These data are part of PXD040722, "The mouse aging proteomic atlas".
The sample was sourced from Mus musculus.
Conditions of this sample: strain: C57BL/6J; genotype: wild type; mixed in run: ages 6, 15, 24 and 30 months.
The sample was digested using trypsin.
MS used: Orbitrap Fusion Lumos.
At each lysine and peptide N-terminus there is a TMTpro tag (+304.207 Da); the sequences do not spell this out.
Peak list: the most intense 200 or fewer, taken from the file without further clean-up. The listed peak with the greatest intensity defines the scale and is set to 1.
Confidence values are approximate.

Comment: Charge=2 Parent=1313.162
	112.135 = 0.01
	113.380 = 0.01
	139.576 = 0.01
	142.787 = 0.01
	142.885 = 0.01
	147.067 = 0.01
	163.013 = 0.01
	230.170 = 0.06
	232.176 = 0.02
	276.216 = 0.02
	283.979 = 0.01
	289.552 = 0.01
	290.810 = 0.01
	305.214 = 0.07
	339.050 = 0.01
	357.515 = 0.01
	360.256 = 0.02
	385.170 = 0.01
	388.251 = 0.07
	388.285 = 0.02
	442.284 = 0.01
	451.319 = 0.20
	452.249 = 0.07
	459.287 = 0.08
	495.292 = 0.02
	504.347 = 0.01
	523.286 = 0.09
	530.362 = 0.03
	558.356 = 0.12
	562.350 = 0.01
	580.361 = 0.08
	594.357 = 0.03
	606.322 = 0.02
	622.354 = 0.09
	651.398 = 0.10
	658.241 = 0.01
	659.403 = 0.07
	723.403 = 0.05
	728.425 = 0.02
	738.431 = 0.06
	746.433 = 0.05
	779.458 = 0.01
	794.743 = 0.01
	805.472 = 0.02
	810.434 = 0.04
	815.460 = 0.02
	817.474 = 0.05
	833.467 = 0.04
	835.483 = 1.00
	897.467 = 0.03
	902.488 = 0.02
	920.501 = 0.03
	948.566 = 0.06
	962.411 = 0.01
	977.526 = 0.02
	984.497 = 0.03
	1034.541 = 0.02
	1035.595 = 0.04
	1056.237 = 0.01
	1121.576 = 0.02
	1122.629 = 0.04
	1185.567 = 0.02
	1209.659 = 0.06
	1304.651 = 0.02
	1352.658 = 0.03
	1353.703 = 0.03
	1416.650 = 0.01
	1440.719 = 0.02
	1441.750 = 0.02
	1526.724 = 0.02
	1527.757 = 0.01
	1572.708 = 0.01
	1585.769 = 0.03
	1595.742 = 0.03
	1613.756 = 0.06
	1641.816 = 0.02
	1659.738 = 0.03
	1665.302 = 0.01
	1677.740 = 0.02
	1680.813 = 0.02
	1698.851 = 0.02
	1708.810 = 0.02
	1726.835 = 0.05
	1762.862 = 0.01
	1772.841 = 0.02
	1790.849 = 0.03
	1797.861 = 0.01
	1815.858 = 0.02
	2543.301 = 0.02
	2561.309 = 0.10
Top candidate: M[Oxidation]AVTSSSGGSSGSSSSIPSAEK
Est. probability: 99%
Competing matches: none found
Modified residues: oxidation on M1
Formula: C94[13C]14H183N25[15N]4O43S
Theoretical neutral mass: 2624.3096 Da
Intensity explained: 78%
Bond coverage: 18 of 21
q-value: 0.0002
Precursor neutral mass: 2624.309 Da
Residues the ladder does not order: G8-S10, G12-S13
Annotated peaks: 835.483: y5 | 451.319: y1 | 558.356: b3-CH4SO | 651.398: y3 | 523.286: b2 | 622.354: b3 | 580.361: y2 | 459.287: b2-CH4SO | 659.403: b4-CH4SO | 305.214: intact tag | 452.249: b1 | 738.431: y4 | 1613.756: b16-CH4SO | 948.566: y6 | 1209.659: y9 | 817.474: y5-H2O | 723.403: b4 | 1726.835: b17-CH4SO | 746.433: b5-CH4SO | 833.467: b6-CH4SO | 810.434: b5 | 1122.629: y8 | 1035.595: y7 | 920.501: b7-CH4SO | 1352.658: b13-CH4SO | 897.467: b6 | 1353.703: y11 | 594.357: a3 | 984.497: b7 | 1659.738: b16-H2O | 1790.849: b17 | 495.292: a2 | 1034.541: b9-CH4SO | 1526.724: b15-CH4SO | 1185.567: b10 | 977.526: b8-CH4SO | 1121.576: b10-CH4SO | 1677.740: b16 | 1772.841: b17-H2O | 1304.651: precursor-NH3 2+ | 1641.816: y15 | 1416.650: b13 | 1797.861: y17-H2O | 385.170: internal-PSAE | 1572.708: b15-H2O | 562.350: y2-H2O